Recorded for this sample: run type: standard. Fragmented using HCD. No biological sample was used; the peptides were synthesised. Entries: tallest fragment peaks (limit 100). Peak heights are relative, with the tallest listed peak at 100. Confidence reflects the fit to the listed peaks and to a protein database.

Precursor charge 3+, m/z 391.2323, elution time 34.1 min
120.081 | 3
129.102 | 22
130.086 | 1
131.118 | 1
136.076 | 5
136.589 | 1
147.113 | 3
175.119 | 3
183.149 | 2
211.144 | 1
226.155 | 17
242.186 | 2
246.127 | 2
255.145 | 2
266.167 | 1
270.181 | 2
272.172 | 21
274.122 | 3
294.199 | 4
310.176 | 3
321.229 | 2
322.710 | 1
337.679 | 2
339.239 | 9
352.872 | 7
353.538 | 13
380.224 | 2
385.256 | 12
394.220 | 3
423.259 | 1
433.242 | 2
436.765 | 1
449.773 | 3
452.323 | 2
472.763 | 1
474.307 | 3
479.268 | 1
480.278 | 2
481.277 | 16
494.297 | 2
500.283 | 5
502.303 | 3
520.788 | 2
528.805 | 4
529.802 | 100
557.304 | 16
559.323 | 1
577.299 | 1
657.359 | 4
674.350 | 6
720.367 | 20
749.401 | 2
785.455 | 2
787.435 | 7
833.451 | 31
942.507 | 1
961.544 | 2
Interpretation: LPKLYGDIPR, probability 0.99
Modifications: none; Mass error: -0.9 ppm; Matched intensity: 77%; Cleavages seen: 9 of 9; Precursor neutral mass: 1170.675 Da
Fragment annotation: {"imm Y": 136.076, "y2 2+": 136.589, "y1": 175.119, "a2": 183.149, "b2": 211.144, "PK internal": 226.155, "KL internal": 242.186, "y2-NH3": 255.145, "y2": 272.172, "b3-H2O": 321.229, "b3": 339.239, "y9 3+": 353.538, "y3": 385.256, "b7 2+": 394.220, "b4": 452.323, "y8-NH3 2+": 472.763, "y8 2+": 481.277, "y4": 500.283, "PKLY internal": 502.303, "y9 2+": 529.802, "y5": 557.304, "PKLYG internal": 559.323, "PKLYGD internal": 674.350, "y6": 720.367, "b7": 787.435, "y7": 833.451, "y8": 961.544}